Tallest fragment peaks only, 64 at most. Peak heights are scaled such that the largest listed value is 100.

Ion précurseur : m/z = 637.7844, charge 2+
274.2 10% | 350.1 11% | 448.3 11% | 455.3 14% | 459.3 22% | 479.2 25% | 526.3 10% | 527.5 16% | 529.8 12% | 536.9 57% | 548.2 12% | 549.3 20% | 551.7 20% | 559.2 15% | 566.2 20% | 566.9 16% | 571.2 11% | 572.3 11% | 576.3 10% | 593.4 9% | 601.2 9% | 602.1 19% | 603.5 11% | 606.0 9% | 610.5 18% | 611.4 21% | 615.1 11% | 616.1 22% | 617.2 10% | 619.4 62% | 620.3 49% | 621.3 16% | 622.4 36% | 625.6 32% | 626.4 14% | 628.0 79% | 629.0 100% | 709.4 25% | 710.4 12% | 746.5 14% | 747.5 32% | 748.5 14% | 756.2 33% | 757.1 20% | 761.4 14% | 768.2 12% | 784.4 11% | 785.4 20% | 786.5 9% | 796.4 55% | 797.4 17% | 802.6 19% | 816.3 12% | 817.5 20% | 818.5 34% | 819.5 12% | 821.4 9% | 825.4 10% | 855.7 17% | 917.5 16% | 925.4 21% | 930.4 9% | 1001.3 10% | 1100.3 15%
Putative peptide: SDFESSYNAVR
How sure: 99%
Modifications: none
Chemical formula: C54H79N15O21
Calculated monoisotopic mass: 1273.5575 Da
Precursor error: -2.5 ppm
Share of listed intensity explained: 34%
Measured neutral mass: 1273.554 Da
Ions assigned: y2 at 274.2; y4 at 459.3; y5 at 622.4; y6 at 709.4; y7 at 796.4; y8 at 925.4; y9^2+ at 536.9; b3 at 350.1; b4 at 479.2; b5 at 566.2; b7 at 816.3; b8 at 930.4; b9 at 1001.3; b5-H2O at 548.2; precursor-H2O^2+ at 629.0; y6 isotope at 710.4; y7 isotope at 797.4

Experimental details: Organism of origin: Magallana gigas. Experimental condition: material: gill mitochondria; extract: phosphoprotein-enriched mitochondrial proteins. The peptides result from digestion with trypsin. Fragments were measured at unit resolution, so match them within 0.5 m/z.